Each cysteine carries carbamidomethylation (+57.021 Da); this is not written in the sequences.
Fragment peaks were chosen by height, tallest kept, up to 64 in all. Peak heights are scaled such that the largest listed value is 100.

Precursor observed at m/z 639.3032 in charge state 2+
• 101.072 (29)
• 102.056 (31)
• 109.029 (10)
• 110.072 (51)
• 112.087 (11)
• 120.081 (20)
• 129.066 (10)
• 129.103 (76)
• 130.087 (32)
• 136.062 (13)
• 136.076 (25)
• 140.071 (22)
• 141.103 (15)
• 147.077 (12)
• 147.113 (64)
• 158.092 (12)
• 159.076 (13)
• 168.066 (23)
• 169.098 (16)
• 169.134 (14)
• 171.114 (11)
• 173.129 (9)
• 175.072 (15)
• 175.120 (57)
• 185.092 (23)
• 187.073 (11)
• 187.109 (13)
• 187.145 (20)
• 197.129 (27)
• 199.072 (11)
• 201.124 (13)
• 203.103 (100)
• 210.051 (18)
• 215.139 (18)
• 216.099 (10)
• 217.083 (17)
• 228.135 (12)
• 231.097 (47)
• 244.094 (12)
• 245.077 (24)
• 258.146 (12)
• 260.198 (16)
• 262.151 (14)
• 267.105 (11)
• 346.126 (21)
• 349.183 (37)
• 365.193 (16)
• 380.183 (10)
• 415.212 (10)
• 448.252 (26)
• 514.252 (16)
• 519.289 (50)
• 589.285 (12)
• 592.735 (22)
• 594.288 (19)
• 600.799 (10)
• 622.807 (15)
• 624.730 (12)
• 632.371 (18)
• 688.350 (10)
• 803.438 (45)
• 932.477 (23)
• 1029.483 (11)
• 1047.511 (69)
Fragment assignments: {"y1 +R": 175.120, "y2 +S": 262.151, "y3 +S": 349.183, "y4 +V": 448.252, "y5 +A": 519.289, "y6 +L": 632.371, "y8 +GN": 803.438, "y9 +E": 932.477, "y10 +D": 1047.511, "b2 +TE": 231.097, "b3 +D": 346.126, "y1-NH3": 158.092, "a2": 203.103, "AVS internal": 258.146, "E immonium": 102.056, "R-NH3 immonium": 112.087}
Sequence: TEDEGNLAVSSR (secure, 99%)
PTMs: none | Elemental formula: C50H84N16O23 | Error: +1.8 ppm | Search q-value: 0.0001 | Protein: Integrase zinc-binding domain-containing protein (CELE_K04G7.1, Q21234)

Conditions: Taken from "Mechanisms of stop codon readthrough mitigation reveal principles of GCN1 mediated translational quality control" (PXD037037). Organisms in this study: Caenorhabditis elegans and Homo sapiens. Protein cleavage by trypsin. Acquisition: HCD on Q Exactive HF.